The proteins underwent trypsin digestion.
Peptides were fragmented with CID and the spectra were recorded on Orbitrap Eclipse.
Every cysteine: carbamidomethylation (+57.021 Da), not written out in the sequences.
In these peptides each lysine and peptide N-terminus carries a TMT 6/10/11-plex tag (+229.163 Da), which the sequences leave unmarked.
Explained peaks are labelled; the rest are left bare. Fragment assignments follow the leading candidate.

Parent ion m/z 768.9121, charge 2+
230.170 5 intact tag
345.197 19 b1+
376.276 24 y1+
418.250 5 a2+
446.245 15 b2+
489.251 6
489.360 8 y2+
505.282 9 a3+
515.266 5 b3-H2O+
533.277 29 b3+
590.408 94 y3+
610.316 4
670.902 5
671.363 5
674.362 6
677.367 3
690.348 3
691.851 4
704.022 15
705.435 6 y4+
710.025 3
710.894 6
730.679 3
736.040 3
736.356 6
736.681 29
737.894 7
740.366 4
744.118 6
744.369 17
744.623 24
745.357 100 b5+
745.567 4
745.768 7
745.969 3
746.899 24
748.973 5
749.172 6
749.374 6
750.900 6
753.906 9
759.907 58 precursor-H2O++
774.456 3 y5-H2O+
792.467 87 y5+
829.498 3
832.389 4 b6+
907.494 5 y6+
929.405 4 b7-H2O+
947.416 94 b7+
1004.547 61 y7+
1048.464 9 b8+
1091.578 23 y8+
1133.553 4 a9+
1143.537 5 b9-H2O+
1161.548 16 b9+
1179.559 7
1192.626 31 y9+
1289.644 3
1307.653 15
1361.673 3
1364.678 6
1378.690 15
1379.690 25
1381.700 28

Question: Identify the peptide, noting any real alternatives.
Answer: DTSPDSDTLK
Reliability: confident
Competing matches: none found

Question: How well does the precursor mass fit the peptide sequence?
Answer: We calculate m/z 768.9115, so the error is +0.8 ppm.

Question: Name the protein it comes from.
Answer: Proliferating cell nuclear antigen 1 (PCNA1, P61074), residues 245 to 254.

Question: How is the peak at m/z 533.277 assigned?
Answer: The peak at m/z 533.277 belongs to b3+, i.e. the first 3 residues (DTS), charge 1+.

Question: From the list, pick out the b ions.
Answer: b1, b2, b3, b5, b6, b7, b8 and b9.